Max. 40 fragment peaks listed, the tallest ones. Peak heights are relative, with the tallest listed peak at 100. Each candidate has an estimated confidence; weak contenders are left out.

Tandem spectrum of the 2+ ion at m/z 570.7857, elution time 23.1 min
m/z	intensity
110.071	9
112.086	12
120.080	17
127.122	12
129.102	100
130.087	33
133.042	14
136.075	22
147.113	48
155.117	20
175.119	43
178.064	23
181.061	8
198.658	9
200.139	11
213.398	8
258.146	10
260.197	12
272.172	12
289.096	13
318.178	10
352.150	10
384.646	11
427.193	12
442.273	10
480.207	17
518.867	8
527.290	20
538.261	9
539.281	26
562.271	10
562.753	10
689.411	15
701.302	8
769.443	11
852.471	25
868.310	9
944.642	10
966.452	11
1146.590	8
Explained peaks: 147.113: y1 +K, 260.197: y2 +L, 689.411: y5 +C[Carbamidomethyl]RL, 852.471: y6 +Y, 289.096: b2 +C[Carbamidomethyl]Q, 384.646: b5^2 +YC[Carbamidomethyl]R, 129.102: y1-18, 130.087: y1-17, 133.042: a1, 562.271: precursor-17^2, 112.086: immonium R-17, 136.075: immonium Y
Top hit: C[Carbamidomethyl]QYC[Carbamidomethyl]RLLK 99%
Mods: carbamidomethylation on C1 and carbamidomethylation on C4
Formula: C48H81N15O13S2
Calculated monoisotopic mass: 1139.5580 Da
Precursor error: -1.0 ppm
Backbone bonds with an ion: 5 of 7
Stretches of unproven order: C1-Q2, C4-R5

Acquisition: Experimental condition: run type: standard. MS2 fragmentation method: HCD. No biological sample was used; the peptides were synthesised.